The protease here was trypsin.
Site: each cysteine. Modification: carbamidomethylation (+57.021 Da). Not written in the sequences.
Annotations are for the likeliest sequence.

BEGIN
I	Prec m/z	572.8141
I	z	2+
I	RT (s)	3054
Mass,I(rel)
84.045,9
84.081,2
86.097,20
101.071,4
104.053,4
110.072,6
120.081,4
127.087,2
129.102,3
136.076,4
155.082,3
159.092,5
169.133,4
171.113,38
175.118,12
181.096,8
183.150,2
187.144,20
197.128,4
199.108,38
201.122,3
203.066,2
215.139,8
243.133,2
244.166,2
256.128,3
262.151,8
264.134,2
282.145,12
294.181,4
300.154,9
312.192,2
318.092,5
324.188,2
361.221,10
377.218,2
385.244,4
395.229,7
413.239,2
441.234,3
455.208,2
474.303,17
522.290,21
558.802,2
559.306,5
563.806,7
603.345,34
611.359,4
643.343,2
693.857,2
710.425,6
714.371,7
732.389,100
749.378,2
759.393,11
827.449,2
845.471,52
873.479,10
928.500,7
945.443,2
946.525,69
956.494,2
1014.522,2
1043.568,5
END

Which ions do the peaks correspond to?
{"y1 +R": 175.118, "y2 +S": 262.151, "y3 +V": 361.221, "y4 +L": 474.303, "y5 +E": 603.345, "y6 +E": 732.389, "y7 +I": 845.471, "y8 +T": 946.525, "y9 +P": 1043.568, "y9++": 522.290, "b2 +TP": 199.108, "b3 +T": 300.154, "b4 +I": 413.239, "y6-H2O": 714.371, "y8-H2O": 928.500, "b2-H2O": 181.096, "b3-H2O": 282.145, "b4-H2O": 395.229, "a2": 171.113, "a4": 385.244, "p-H2O++": 563.806, "internal TI-CO": 187.144, "internal TI-H2O": 197.128, "internal TI": 215.139, "internal IE": 243.133, "internal PTI-H2O": 294.181, "internal PTI": 312.192, "internal PTIE": 441.234, "Imm-E-H2O": 84.045, "Imm-L/I": 86.097}

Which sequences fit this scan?
TPTIEELVSR (very strong, 99%)

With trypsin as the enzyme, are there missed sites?
No missed sites.

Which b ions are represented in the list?
b2, b3 and b4.

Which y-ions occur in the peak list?
y1, y2, y3, y4, y5, y6, y7, y8 and y9.

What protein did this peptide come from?
Uncharacterized protein (SMACR_07104, A0A8S8ZJI2), residues 289 to 298.